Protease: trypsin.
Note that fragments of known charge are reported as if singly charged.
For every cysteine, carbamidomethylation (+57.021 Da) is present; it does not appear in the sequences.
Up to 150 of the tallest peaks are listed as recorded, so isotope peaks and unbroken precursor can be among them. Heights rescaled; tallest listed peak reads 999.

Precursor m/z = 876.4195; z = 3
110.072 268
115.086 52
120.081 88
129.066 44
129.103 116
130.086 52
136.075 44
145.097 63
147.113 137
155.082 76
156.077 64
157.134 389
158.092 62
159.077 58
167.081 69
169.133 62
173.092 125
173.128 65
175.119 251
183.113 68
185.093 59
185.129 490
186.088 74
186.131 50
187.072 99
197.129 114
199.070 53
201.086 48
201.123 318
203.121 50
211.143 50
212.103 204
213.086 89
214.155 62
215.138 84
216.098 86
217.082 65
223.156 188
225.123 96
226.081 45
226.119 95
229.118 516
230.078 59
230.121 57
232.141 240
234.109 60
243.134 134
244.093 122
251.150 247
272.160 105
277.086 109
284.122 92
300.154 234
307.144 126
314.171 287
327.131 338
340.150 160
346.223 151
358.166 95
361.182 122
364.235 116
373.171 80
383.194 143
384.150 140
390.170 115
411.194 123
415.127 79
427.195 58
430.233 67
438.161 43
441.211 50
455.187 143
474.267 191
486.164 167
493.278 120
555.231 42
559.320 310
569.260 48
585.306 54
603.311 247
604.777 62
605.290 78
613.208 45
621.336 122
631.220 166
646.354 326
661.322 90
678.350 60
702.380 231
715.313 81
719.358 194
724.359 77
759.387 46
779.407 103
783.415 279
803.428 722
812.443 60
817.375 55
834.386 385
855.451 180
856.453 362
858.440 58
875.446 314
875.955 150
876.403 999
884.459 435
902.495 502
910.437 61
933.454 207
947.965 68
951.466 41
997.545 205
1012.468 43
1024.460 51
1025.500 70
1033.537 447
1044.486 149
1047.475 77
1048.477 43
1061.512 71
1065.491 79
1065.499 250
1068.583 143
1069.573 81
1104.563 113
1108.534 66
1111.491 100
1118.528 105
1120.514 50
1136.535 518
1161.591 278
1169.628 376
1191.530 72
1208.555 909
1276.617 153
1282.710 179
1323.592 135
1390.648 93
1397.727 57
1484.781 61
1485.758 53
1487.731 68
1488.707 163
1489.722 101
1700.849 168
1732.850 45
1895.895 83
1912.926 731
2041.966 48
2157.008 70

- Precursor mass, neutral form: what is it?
  The value is 2626.237 Da, the product of (m/z − 1.00728) and 3.

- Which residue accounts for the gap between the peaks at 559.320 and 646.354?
  The gap is 87.034, which matches serine (S), residue mass 87.032.

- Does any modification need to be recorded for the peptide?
  No, there is none to report.

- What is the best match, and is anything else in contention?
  {"VEATANEPDSESDITALTHSPSLSR": "99%"}

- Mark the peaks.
  110.072 is imm(H); 158.092 is y1-NH3; 175.119 is y1; 201.123 is a2; 229.118 is b2; 230.121 is b2 isotope; 272.160 is a3; 300.154 is b3; 373.171 is internal EATA; 383.194 is b4-H2O; 559.320 is y5; 569.260 is b6-NH3; 631.220 is internal PDSESD; 646.354 is y6; 783.415 is y7; 884.459 is y8; 947.965 is y18-H2O++; 997.545 is y9; 1068.583 is y10; 1169.628 is y11; 1282.710 is y12; 1397.727 is y13; 1484.781 is y14; 1700.849 is y16; 1895.895 is y18-NH3; 1912.926 is y18; 2041.966 is y19